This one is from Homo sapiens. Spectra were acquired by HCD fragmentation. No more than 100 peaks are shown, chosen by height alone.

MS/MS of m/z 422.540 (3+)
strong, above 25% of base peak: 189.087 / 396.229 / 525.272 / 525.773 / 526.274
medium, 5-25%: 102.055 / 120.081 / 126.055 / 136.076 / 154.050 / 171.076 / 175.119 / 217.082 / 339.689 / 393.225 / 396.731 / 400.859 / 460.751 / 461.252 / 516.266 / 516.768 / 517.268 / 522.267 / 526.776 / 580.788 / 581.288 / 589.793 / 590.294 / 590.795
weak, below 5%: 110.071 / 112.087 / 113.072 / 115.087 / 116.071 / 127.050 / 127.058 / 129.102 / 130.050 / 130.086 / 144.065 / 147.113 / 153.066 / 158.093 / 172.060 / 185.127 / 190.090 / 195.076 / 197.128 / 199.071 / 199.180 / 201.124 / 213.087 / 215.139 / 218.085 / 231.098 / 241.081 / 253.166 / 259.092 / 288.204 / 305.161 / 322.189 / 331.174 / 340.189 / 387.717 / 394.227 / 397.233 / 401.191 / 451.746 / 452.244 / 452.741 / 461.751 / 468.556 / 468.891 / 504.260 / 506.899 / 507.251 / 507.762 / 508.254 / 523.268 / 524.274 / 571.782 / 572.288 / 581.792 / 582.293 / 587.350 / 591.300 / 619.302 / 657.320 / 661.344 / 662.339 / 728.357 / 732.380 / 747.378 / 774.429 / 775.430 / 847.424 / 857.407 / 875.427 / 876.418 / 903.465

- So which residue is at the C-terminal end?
  Residue: arginine (R).

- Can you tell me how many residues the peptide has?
  10 residues long.

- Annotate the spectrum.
  175.12 → y1
322.19 → y2
393.23 → y3
522.27 → y4
339.69 → y5++
396.23 → y6++
460.75 → y7++
525.27 → y8++
589.79 → y9++
217.08 → b2
158.09 → y1-NH3
305.16 → y2-NH3
504.26 → y4-H2O
661.34 → y5-NH3
331.17 → y5-NH3++
774.43 → y6-NH3
387.72 → y6-NH3++
903.47 → y7-NH3
451.75 → y7-H2O++
516.27 → y8-H2O++
580.79 → y9-H2O++
199.07 → b2-H2O
189.09 → a2
231.10 → internal EE-CO
241.08 → internal EE-H2O
259.09 → internal EE
102.06 → E immonium
112.09 → R-NH3 immonium
120.08 → F immonium
190.09 → a2 isotope
218.09 → b2 isotope
340.19 → y5++ isotope
394.23 → y3 isotope
396.73 → y6++ isotope
397.23 → y6++ 2nd isotope
452.24 → y7-H2O++ isotope
461.25 → y7++ isotope
461.75 → y7++ 2nd isotope
516.77 → y8-H2O++ isotope
517.27 → y8-H2O++ 2nd isotope
523.27 → y4 isotope
524.27 → y4 2nd isotope
525.77 → y8++ isotope
526.27 → y8++ 2nd isotope
526.78 → y8++ 3rd isotope
581.29 → y9-H2O++ isotope
581.79 → y9-H2O++ 2nd isotope
582.29 → y9-H2O++ 3rd isotope
590.29 → y9++ isotope
590.80 → y9++ 2nd isotope
591.30 → y9++ 3rd isotope
775.43 → y6-NH3 isotope

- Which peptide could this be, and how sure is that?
  SEEEIREAFR (confident, 99%)

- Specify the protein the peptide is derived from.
  Calmodulin-1 (CALM1, P0DP23), residues 82 to 91; the same sequence is also encoded elsewhere (other genes: 2).

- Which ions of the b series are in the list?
  b2.

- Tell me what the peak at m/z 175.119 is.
  m/z 175.119 is y1: the last residue (R), charge 1+.

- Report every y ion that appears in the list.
  y1, y2, y3, y4, y5, y6, y7, y8 and y9.